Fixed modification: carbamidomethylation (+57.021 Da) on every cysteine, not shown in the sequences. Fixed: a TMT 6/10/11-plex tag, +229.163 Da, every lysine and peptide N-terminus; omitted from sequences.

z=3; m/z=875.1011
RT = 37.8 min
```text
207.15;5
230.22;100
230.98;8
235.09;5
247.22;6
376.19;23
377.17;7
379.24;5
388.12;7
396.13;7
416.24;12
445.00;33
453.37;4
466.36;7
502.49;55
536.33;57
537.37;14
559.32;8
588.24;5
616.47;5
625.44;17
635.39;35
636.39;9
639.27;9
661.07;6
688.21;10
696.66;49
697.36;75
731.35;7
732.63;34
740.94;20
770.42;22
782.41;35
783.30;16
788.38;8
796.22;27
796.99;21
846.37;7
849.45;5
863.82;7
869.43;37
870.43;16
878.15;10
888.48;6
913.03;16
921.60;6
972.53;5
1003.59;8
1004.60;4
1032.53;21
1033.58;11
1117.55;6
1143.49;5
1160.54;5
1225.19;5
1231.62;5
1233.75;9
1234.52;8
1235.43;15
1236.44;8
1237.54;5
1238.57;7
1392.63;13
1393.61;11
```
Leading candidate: WKDDNCDAQYSFVCK [high]
Precursor mass error: -0.0 ppm
Cleavages seen: 13 of 14
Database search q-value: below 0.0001
Species: Mus musculus
Residues the ladder does not order: K2-D3
Marked peaks:
376.19: y_1 +K
536.33: y_2 +C
635.39: y_3 +V
782.41: y_4 +F
869.43: y_5 +S
1032.53: y_6 +Y
1160.54: y_7 +Q
1231.62: y_8 +A
616.47: y_8^2
416.24: b_1 +W
888.48: b_3 +KD
445.00: b_3^2
1003.59: b_4 +D
502.49: b_4^2
1117.55: b_5 +N
559.32: b_5^2
639.27: b_6^2 +C
1392.63: b_7 +D
696.66: b_7^2
732.63: b_8^2 +A
796.22: b_9^2 +Q
878.15: b_10^2 +Y
921.60: b_11^2 +S
377.17: y_1 isotope
537.37: y_2 isotope
636.39: y_3 isotope
783.30: y_4 isotope
870.43: y_5 isotope
1004.60: b_4 isotope
1033.58: y_6 isotope
1393.61: b_7 isotope

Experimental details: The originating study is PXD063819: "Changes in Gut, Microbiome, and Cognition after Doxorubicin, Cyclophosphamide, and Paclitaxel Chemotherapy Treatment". The sample originates from Mus musculus. The peptides result from digestion with trypsin. The mass spectrometer was Orbitrap Eclipse. The fragment scans are low resolution (about ±0.5 m/z).